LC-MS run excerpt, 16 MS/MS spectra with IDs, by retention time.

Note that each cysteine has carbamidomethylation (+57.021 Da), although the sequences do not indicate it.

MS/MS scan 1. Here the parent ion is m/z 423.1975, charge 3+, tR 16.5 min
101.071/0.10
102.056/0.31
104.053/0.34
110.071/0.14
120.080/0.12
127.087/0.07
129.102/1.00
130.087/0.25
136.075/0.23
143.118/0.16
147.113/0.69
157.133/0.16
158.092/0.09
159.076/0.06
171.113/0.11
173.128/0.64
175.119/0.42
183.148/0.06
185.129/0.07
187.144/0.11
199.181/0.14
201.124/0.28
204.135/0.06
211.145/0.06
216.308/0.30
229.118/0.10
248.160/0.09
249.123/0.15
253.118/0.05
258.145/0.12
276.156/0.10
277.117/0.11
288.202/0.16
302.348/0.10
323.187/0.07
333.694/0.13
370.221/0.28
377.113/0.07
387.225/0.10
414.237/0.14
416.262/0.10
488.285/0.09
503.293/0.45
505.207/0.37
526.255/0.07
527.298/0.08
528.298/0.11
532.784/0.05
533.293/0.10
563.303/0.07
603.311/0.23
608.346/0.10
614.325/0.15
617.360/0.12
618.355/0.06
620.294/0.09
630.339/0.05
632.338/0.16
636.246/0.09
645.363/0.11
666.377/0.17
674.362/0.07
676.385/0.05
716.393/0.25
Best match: KCTDMESQLR
Assignment confidence: firm
Not ruled out: n/a
Observed mass: 1266.571 Da
Peaks accounted for:
- imm Q, 101.07
- imm E, 102.06
- imm M, 104.05
- y1-NH3, 158.09
- y1, 175.12
- y2, 288.20
- int. CTD, 377.11
- y3, 416.26
- y4, 503.29
- b4, 505.21
- y5-H2O, 614.33
- y5, 632.34
- b5, 636.25

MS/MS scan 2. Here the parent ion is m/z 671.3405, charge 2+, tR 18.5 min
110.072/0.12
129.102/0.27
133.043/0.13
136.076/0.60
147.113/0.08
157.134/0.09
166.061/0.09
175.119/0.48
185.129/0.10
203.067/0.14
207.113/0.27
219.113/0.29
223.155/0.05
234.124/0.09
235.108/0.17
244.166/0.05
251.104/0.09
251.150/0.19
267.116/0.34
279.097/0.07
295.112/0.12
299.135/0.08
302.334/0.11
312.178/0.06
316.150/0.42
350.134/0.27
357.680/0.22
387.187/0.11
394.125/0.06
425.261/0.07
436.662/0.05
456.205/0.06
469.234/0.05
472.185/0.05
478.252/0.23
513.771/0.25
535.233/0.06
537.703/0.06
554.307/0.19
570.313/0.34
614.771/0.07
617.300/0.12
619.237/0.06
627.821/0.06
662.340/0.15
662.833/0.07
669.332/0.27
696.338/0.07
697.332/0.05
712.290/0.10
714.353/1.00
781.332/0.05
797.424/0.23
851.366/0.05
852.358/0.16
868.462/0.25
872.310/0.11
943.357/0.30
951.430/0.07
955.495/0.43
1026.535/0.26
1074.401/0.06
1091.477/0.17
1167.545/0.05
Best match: SDLASAKDELHR
Assignment confidence: firm
Not ruled out: n/a
Observed mass: 1340.666 Da
Peaks accounted for:
- imm H, 110.07
- y1, 175.12
- b2, 203.07
- y2, 312.18
- b3, 316.15
- b4, 387.19
- y3, 425.26
- b5-H2O, 456.21
- y8^2, 478.25
- y9^2, 513.77
- y4, 554.31
- y10^2, 570.31
- y11^2, 627.82
- parent-H2O^2, 662.34
- parent-NH3^2, 662.83
- y5, 669.33
- y6, 797.42
- y7, 868.46
- y8, 955.50
- y9, 1026.54

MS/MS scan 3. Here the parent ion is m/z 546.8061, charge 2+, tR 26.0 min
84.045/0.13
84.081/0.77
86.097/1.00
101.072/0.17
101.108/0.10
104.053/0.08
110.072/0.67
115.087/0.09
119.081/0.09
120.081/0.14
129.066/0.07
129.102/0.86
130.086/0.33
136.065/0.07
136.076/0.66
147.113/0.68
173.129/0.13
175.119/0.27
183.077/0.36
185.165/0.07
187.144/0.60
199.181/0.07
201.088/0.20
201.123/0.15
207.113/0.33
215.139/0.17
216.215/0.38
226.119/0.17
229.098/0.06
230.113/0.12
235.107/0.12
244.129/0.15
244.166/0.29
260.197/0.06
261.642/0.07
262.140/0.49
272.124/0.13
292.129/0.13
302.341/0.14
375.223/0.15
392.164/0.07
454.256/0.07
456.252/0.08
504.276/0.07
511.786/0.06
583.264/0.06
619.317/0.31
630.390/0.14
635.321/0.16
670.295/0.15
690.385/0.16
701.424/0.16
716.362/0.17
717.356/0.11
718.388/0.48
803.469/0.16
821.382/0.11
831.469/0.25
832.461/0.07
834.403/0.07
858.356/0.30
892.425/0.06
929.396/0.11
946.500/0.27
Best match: RGELYVLDK
Assignment confidence: firm
Not ruled out: n/a
Observed mass: 1091.598 Da
Peaks accounted for:
- imm E-H2O, 84.05
- imm K-NH3, 84.08
- imm L/I, 86.10
- imm K, 101.11
- y1-H2O, 129.10
- y1-NH3, 130.09
- imm Y, 136.08
- y1, 147.11
- y2-H2O, 244.13
- y2, 262.14
- y3, 375.22
- b4, 456.25
- b5, 619.32
- b6, 718.39
- b7, 831.47
- b8, 946.50

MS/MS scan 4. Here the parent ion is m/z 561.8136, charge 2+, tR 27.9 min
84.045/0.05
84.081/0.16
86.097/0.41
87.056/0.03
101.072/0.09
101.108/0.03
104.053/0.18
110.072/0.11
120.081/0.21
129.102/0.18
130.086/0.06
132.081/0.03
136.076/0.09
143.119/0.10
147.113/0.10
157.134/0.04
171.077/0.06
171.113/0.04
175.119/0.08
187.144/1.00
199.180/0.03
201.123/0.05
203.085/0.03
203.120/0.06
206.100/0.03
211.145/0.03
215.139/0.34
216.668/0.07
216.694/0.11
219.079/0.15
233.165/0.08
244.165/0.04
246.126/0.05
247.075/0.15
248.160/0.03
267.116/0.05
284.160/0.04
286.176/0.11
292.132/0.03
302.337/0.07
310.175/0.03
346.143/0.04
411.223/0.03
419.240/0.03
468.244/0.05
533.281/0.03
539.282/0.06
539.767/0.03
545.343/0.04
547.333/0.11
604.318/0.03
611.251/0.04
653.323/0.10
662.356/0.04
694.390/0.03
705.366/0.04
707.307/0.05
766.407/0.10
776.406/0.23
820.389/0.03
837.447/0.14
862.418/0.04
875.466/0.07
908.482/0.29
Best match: TLAALNAGTYK
Assignment confidence: firm
Not ruled out: n/a
Observed mass: 1121.613 Da
Peaks accounted for:
- imm K-NH3, 84.08
- imm L/I, 86.10
- imm N, 87.06
- imm K, 101.11
- y1-H2O, 129.10
- y1-NH3, 130.09
- imm Y, 136.08
- y1, 147.11
- a2, 187.14
- b2, 215.14
- b3, 286.18
- y2, 310.18
- y3, 411.22
- y4, 468.24
- y5, 539.28
- y6, 653.32
- b8-H2O, 694.39
- y7, 766.41
- y8, 837.45
- y9, 908.48
Likely also present: DMVACAVVTR (2+, m/z 561.28): y1 175.12, b2 247.08, b3 346.14, y5 545.34, y6 705.37, y7 776.41

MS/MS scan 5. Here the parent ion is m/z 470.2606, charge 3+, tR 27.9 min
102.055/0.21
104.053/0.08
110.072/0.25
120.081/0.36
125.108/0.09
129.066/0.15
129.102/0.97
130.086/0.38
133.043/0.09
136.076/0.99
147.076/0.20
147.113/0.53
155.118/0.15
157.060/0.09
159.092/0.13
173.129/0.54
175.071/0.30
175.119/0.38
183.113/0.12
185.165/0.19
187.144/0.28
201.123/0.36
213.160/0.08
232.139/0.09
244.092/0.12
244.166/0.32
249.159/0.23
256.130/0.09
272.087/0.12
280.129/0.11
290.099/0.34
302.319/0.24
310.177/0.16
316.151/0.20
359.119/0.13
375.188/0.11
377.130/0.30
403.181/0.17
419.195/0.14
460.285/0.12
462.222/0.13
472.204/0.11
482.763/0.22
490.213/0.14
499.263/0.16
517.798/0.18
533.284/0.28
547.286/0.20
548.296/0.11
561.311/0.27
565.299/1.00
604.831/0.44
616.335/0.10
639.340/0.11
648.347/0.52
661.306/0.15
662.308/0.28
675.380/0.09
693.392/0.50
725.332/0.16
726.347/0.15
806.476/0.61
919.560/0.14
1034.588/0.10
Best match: LSSSDIIKPSAYK
Assignment confidence: firm
Not ruled out: n/a
Observed mass: 1407.760 Da
Peaks accounted for:
- y1-H2O, 129.10
- y1-NH3, 130.09
- imm Y, 136.08
- y2-NH3^2, 147.08
- y1, 147.11
- int. SS-H2O, 157.06
- a2, 173.13
- int. SS, 175.07
- b2-H2O, 183.11
- b2, 201.12
- int. PSA, 256.13
- int. SSD-H2O, 272.09
- int. SSD, 290.10
- y2, 310.18
- int. SDI, 316.15
- b4, 375.19
- int. SSSD, 377.13
- int. SSDI, 403.18
- int. PSAY, 419.20
- y8^2, 460.29
- a5, 462.22
- b5-H2O, 472.20
- b5, 490.21
- y9^2, 517.80
- y5-H2O, 547.29
- y10^2, 561.31
- y5, 565.30
- y11^2, 604.83
- y12-H2O^2, 639.34
- y12^2, 648.35
- y6-H2O, 675.38
- y6, 693.39
- y7, 806.48
- y8, 919.56
- y9, 1034.59

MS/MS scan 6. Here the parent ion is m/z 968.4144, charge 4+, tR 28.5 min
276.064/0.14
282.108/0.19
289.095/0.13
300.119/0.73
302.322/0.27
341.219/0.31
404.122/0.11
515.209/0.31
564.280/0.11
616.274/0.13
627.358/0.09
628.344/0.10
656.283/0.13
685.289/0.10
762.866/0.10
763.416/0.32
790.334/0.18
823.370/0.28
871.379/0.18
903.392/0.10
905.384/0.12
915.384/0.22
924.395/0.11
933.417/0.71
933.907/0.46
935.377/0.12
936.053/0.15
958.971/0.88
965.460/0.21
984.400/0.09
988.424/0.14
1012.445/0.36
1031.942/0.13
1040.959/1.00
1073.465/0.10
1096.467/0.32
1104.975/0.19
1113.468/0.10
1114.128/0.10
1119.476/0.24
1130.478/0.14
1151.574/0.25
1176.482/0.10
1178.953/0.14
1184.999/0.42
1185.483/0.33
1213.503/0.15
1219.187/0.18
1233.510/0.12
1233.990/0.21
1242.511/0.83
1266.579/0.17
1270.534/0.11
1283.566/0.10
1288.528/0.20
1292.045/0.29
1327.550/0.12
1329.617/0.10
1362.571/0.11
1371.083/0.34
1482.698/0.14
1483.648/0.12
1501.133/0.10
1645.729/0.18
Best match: TNPSDPTGTCVSAVDCQGSAGYYTDDSVSDAKECKK
Assignment confidence: firm
Not ruled out: n/a
Observed mass: 3869.628 Da
Peaks accounted for:
- int. DC, 276.06
- int. PSD-H2O, 282.11
- int. CQ, 289.10
- int. PSD, 300.12
- int. DCQ, 404.12
- b5, 515.21
- y4, 564.28
- int. PTGTCV, 616.27
- y6, 763.42
- y21^3, 790.33
- y14^2, 823.37
- b9, 871.38
- y16-H2O^2, 924.40
- y16^2, 933.42
- y8, 965.46
- y18^2, 1012.45
- y19-H2O^2, 1031.94
- y19^2, 1040.96
- y20-NH3^2, 1096.47
- y20^2, 1104.98
- b11-NH3, 1113.47
- y31^3, 1119.48
- b11, 1130.48
- y10, 1151.57
- y21-NH3^2, 1176.48
- y21^2, 1185.00
- y34^3, 1219.19
- y22-H2O^2, 1233.51
- y22-NH3^2, 1233.99
- y22^2, 1242.51
- y11, 1266.58
- b13-H2O, 1270.53
- b13, 1288.53
- y23^2, 1292.05
- y24^2, 1327.55
- y25-NH3^2, 1362.57
- y25^2, 1371.08
- y14, 1645.73

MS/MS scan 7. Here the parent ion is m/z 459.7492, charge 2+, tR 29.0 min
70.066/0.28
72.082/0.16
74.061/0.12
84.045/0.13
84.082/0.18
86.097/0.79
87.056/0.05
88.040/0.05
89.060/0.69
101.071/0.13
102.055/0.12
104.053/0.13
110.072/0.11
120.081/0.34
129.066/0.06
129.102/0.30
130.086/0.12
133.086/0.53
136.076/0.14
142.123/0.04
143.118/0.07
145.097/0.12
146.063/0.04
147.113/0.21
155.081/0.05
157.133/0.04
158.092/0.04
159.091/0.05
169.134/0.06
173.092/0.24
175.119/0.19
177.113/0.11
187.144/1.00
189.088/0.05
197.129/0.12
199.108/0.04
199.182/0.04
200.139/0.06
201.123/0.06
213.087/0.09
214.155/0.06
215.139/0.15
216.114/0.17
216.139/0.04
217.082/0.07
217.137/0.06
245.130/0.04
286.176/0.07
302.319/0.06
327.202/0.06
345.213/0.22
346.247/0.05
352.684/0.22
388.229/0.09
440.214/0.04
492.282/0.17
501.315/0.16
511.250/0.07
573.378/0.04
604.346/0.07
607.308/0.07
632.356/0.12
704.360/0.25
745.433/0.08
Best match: TIPDFPTK
Assignment confidence: firm
Not ruled out: n/a
Observed mass: 917.484 Da
Peaks accounted for:
- imm P, 70.07
- a1, 74.06
- imm K-NH3, 84.08
- imm L/I, 86.10
- imm D, 88.04
- imm F, 120.08
- y1-H2O, 129.10
- y1-NH3, 130.09
- y1, 147.11
- a2, 187.14
- b2-H2O, 197.13
- int. PT, 199.11
- int. PD, 213.09
- b2, 215.14
- int. FP, 245.13
- y3-H2O, 327.20
- y3, 345.21
- y6^2, 352.68
- y4, 492.28
- y5, 607.31
- y6, 704.36

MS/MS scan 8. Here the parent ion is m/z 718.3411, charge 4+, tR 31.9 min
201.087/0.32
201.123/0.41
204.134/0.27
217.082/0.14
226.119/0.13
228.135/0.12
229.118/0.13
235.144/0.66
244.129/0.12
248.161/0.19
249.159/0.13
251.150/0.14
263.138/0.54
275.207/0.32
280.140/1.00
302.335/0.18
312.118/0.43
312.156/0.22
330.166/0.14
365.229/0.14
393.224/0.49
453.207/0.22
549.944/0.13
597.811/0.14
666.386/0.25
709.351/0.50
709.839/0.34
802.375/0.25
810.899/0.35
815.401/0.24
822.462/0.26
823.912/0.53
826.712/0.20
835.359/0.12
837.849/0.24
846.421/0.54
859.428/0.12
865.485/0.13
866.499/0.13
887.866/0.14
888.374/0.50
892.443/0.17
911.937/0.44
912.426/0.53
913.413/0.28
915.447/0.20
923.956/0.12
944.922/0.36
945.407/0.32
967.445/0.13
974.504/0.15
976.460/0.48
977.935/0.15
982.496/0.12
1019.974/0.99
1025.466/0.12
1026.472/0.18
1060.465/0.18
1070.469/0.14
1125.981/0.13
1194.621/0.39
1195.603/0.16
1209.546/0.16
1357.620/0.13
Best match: AAHIPIQDACEGHLGCGTCGVYLDKK
Assignment confidence: good
Not ruled out: n/a
Observed mass: 2869.335 Da
Peaks accounted for:
- y2, 275.21
- b3, 280.14
- a4, 365.23
- b4, 393.22
- y12^3, 453.21
- y5, 666.39
- y7, 822.46
- y22^3, 826.71
- b18^2, 944.92
- y8, 982.50
- y19^2, 1070.47
- y20-NH3^2, 1125.98
- y12, 1357.62

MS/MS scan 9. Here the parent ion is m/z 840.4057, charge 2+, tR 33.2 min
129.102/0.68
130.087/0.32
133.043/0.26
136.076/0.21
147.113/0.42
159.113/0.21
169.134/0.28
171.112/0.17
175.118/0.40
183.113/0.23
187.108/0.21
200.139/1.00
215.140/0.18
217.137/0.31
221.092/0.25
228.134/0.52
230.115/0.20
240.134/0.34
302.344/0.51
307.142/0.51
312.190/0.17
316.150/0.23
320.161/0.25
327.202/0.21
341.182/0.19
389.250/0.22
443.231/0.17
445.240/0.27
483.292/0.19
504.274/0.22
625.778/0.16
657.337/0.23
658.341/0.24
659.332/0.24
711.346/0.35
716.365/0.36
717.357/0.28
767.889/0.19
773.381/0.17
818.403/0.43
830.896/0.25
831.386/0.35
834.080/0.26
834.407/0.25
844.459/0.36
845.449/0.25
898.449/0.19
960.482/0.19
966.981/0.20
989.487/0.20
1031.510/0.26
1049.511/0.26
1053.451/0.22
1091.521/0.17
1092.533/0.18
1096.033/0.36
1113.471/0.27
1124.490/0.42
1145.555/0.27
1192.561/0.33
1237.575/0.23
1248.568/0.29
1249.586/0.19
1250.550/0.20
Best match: TPLMLAADSGCTESVK
Assignment confidence: good
Not ruled out: n/a
Observed mass: 1678.797 Da
Peaks accounted for:
- y1-H2O, 129.10
- y1-NH3, 130.09
- imm C(cam), 133.04
- y1, 147.11
- a2, 171.11
- b3, 312.19
- b4, 443.23
- y10, 1053.45
- y11, 1124.49
- y12, 1237.58

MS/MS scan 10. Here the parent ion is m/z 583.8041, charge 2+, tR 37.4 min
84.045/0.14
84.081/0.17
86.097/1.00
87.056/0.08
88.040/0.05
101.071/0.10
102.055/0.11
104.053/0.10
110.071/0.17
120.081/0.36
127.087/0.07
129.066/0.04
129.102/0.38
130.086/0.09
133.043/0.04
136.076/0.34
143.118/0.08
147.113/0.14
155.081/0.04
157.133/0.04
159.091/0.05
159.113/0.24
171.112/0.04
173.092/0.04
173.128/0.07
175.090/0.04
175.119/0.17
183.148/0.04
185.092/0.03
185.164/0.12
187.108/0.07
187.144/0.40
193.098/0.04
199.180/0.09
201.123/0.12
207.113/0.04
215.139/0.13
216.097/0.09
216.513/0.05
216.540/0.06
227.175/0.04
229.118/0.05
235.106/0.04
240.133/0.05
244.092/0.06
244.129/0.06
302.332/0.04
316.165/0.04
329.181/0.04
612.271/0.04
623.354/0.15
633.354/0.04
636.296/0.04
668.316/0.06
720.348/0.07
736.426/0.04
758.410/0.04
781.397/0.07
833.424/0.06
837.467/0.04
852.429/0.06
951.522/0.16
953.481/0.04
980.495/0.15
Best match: SVGAALNMTFR
Assignment confidence: firm
Not ruled out: n/a
Observed mass: 1165.594 Da
Peaks accounted for:
- imm L/I, 86.10
- imm N, 87.06
- imm M, 104.05
- imm F, 120.08
- a2, 159.11
- y1, 175.12
- b2, 187.11
- b3, 244.13
- y5, 668.32
- y6, 781.40
- y7, 852.43
- y9, 980.50

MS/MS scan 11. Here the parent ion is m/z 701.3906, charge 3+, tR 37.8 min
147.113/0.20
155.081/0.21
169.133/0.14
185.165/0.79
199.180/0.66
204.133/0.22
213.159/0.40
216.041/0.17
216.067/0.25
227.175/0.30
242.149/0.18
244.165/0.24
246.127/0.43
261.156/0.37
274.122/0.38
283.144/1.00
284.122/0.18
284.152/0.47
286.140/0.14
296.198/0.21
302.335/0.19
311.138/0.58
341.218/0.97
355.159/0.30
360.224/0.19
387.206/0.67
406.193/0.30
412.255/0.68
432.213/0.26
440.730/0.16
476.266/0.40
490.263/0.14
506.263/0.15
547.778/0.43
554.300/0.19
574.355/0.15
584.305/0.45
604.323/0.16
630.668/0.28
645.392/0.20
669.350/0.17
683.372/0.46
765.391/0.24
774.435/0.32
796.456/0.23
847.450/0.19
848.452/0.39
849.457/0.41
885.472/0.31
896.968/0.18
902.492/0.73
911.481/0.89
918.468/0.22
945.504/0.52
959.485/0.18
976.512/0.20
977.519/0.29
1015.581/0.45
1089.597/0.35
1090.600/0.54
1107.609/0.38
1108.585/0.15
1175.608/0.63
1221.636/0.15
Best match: VLPGEASVKNPVDIVGDAPPK
Assignment confidence: firm
Not ruled out: n/a
Observed mass: 2101.150 Da
Peaks accounted for:
- y1, 147.11
- a2, 185.17
- b2, 213.16
- y2, 244.17
- int. PGE, 284.12
- y3, 341.22
- int. PGEA, 355.16
- y4, 412.26
- y11^2, 554.30
- y6, 584.31
- y19^3, 630.67
- y7, 683.37
- y8, 796.46
- y18^2, 896.97
- y9, 911.48
- y19^2, 945.50
- y11-H2O, 1089.60
- y11, 1107.61
- y12, 1221.64

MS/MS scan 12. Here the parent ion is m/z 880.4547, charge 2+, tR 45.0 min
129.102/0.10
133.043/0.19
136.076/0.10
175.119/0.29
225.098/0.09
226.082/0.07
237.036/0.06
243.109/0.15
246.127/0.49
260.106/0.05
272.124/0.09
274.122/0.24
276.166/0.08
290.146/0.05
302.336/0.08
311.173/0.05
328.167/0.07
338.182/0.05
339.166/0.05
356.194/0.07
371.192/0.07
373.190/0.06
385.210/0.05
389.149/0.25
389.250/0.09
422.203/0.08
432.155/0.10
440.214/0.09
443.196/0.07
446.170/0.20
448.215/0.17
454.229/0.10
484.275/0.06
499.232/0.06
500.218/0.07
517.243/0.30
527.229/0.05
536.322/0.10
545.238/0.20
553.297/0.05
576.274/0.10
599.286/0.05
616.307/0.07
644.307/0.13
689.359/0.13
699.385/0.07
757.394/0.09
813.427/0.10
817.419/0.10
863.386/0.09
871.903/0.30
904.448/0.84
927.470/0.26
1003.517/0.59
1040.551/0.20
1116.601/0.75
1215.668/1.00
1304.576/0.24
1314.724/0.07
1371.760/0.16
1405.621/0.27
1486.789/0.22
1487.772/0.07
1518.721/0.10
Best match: CLDGVVLVSQLQSADR
Assignment confidence: firm
Not ruled out: n/a
Observed mass: 1758.895 Da
Peaks accounted for:
- a1, 133.04
- y1, 175.12
- a2, 246.13
- int. DGV, 272.12
- b2, 274.12
- y2, 290.15
- int. DGVV, 371.19
- int. LDGV, 385.21
- b3, 389.15
- b4, 446.17
- y4, 448.22
- a5, 517.24
- b5-H2O, 527.23
- b5, 545.24
- y5, 576.27
- b6, 644.31
- y6, 689.36
- b7, 757.39
- y7, 817.42
- y8, 904.45
- y9, 1003.52
- y10, 1116.60
- y11, 1215.67
- y13, 1371.76
- y14, 1486.79

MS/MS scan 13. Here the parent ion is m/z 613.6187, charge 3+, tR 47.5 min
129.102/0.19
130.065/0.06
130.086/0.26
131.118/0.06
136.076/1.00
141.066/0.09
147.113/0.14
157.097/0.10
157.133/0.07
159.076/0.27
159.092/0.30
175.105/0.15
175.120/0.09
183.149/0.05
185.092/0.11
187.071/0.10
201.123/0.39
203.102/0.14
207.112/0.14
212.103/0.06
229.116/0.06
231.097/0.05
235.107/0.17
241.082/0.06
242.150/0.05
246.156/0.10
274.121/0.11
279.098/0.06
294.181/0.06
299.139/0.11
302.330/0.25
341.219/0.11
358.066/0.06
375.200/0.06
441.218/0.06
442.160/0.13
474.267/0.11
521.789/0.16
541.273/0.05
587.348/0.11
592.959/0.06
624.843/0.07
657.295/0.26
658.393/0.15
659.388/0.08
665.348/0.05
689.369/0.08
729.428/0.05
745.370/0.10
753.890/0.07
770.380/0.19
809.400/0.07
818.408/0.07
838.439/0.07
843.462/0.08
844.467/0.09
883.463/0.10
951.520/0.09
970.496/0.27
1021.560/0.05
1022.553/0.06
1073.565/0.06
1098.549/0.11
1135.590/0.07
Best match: DAYYDLQSLLSEHER
Assignment confidence: good
Not ruled out: n/a
Observed mass: 1837.834 Da
Peaks accounted for:
- imm Y, 136.08
- a2, 159.08
- y1, 175.12
- b2, 187.07
- y3, 441.22
- int. YYD, 442.16
- y9-NH3^2, 541.27
- y5, 657.30
- y12^2, 745.37
- y6, 770.38
- y7, 883.46
- y8, 970.50
- y9, 1098.55

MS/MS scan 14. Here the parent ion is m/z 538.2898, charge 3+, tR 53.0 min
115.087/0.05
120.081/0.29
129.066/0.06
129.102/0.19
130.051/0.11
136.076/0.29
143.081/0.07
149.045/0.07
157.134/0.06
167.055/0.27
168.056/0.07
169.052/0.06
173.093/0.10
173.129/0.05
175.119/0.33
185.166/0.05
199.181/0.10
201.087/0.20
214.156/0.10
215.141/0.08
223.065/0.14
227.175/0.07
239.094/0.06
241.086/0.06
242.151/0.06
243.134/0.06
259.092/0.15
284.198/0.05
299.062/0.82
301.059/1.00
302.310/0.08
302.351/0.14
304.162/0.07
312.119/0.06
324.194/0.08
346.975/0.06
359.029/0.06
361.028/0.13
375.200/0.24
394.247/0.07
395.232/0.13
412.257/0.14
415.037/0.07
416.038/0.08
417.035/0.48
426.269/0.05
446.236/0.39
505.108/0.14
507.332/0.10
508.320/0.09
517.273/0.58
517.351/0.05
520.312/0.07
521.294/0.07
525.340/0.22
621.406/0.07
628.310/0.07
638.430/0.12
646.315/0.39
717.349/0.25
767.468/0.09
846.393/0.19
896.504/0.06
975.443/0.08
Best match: QIVALLEEAEAAAER
Assignment confidence: firm
Not ruled out: n/a
Observed mass: 1611.848 Da
Peaks accounted for:
- y1, 175.12
- a2, 214.16
- b2, 242.15
- int. IVA, 284.20
- y2, 304.16
- b3-NH3, 324.19
- y3, 375.20
- b4-H2O, 394.25
- b4-NH3, 395.23
- b4, 412.26
- y4, 446.24
- b5-H2O, 507.33
- b5-NH3, 508.32
- y5, 517.27
- b5, 525.34
- b6-NH3, 621.41
- y6-H2O, 628.31
- b6, 638.43
- y6, 646.32
- y7, 717.35
- b7, 767.47
- y8, 846.39
- b8, 896.50
- y9, 975.44

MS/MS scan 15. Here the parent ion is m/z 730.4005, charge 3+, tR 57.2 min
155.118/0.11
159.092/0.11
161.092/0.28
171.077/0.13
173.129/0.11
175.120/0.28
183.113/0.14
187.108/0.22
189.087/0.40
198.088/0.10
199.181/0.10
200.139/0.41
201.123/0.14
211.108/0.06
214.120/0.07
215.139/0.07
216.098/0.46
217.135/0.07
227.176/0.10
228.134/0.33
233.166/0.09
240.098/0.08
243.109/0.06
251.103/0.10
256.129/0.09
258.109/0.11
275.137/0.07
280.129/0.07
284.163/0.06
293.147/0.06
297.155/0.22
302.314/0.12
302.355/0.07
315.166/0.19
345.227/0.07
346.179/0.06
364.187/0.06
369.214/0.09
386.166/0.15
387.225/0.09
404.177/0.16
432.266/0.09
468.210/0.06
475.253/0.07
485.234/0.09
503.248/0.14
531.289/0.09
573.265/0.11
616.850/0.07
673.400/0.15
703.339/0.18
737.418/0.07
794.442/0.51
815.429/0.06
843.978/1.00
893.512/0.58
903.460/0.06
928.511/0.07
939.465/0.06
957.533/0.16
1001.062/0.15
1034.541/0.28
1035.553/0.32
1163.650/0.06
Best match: TSSQVVNQLSTVLASLETRR
Assignment confidence: firm
Not ruled out: n/a
Observed mass: 2188.180 Da
Peaks accounted for:
- a2, 161.09
- b2-H2O, 171.08
- int. LS-CO, 173.13
- y1, 175.12
- int. LS-H2O, 183.11
- b2, 189.09
- int. SQ-H2O, 198.09
- int. QV-CO, 200.14
- int. LS, 201.12
- int. VN, 214.12
- int. SQ, 216.10
- int. QV, 228.13
- int. NQ, 243.11
- b3-H2O, 258.11
- int. SQV-H2O, 297.16
- int. SQV, 315.17
- b4-H2O, 386.17
- b4, 404.18
- y3, 432.27
- a5, 475.25
- b5-H2O, 485.23
- b5, 503.25
- y11^2, 616.85
- y12^2, 673.40
- y13^2, 737.42
- y14^2, 794.44
- y7-NH3, 815.43
- y15^2, 843.98
- y16^2, 893.51
- y8-NH3, 928.51
- y17^2, 957.53
- y18^2, 1001.06
- y19-H2O^2, 1035.55

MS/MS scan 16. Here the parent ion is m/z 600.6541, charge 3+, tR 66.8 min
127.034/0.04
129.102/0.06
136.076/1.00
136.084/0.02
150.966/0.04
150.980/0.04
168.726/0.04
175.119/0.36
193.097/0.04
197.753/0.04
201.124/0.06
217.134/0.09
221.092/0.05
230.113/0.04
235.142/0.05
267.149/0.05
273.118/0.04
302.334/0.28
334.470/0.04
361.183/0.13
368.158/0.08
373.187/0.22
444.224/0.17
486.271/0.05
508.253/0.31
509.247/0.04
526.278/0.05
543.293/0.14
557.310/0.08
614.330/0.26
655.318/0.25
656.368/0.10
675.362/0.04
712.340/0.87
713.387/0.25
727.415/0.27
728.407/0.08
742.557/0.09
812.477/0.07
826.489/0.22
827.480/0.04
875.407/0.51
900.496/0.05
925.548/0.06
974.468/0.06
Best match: IPFQAVAVVYGFFADR
Assignment confidence: firm
Not ruled out: n/a
Observed mass: 1798.940 Da
Peaks accounted for:
- imm Y, 136.08
- y1, 175.12
- int. YG-CO, 193.10
- int. YG, 221.09
- y2-NH3, 273.12
- y3, 361.18
- int. YGF, 368.16
- int. PFQ, 373.19
- int. PFQA, 444.22
- b4, 486.27
- y4, 508.25
- int. PFQAV, 543.29
- b5, 557.31
- int. PFQAVA, 614.33
- y5, 655.32
- b6, 656.37
- y6, 712.34
- b7, 727.42
- b8, 826.49
- y7, 875.41
- b9, 925.55
- y8, 974.47

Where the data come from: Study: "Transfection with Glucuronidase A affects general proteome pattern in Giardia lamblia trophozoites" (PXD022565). The sample analysed here came from Giardia duodenalis assemblage B. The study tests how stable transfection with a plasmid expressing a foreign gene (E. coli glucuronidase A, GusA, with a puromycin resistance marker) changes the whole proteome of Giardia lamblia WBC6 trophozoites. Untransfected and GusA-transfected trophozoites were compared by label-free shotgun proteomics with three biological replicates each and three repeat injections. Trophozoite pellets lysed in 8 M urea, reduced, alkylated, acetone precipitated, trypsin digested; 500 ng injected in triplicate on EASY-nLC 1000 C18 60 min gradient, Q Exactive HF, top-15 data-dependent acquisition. Recorded for this sample: strain: WBC6; material: trophozoites; genotype: wild type (untransfected); medium: modified TYI-S-33. Enzymatic digestion was performed using trypsin. The instrument in this experiment was Q Exactive HF; ions were fragmented by HCD.